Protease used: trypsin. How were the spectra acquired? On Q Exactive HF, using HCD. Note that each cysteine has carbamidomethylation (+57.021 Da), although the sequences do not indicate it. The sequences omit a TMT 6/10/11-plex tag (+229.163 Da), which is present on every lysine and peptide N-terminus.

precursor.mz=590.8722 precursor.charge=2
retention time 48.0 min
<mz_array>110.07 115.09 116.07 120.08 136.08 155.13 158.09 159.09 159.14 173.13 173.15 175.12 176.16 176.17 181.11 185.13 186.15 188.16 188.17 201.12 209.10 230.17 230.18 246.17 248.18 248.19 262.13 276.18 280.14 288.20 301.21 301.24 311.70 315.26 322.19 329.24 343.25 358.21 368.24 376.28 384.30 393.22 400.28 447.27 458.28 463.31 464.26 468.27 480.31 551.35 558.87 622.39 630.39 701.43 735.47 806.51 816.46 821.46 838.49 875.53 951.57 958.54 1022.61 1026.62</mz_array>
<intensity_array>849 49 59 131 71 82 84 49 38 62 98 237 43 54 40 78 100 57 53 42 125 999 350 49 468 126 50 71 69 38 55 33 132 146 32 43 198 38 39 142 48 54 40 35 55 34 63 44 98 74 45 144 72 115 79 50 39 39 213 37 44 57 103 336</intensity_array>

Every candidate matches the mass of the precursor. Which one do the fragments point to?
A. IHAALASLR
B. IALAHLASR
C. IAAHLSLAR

A, namely IHAALASLR.

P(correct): 99%
Peak labels:
| m/z | ion |
|---|---|
| 230.17 | intact tag |
| 110.07 | immonium H |
| 175.12 | y_1 |
| 838.49 | y_8 |
| 343.25 | b_1 |
| 315.26 | a_1 |
| 622.39 | b_4 |
| 311.70 | b_4++ |
| 701.43 | y_7 |
| 480.31 | b_2 |
| 158.09 | y_1-NH3 |
| 735.47 | b_5 |
| 551.35 | b_3 |
| 630.39 | y_6 |
| 280.14 | HAA internal |
| 393.22 | HAAL internal |
| 806.51 | b_6 |
| 821.46 | y_8-NH3 |
| 368.24 | b_5++ |
| 358.21 | y_3-NH3 |
| 288.20 | y_2 |
| 875.53 | b_7-H2O |
| 447.27 | b_7++ |